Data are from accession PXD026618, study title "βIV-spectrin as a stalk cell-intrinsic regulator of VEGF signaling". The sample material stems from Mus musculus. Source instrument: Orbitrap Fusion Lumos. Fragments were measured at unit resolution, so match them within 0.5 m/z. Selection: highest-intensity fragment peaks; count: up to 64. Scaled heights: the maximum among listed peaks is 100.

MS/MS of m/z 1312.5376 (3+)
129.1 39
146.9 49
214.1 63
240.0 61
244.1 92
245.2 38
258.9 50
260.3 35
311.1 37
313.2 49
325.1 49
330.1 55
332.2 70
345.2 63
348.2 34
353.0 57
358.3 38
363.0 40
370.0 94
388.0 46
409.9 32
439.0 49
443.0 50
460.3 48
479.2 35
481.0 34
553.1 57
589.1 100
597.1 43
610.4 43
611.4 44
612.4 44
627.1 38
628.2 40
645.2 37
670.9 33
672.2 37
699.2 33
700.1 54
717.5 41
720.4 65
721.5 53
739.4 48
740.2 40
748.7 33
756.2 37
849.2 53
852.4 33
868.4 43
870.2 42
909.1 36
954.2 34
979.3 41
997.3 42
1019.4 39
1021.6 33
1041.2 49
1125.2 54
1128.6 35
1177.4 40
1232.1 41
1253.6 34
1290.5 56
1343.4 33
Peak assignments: no ion series assigned
Peptide: unknown
Neutral mass: 3934.591 Da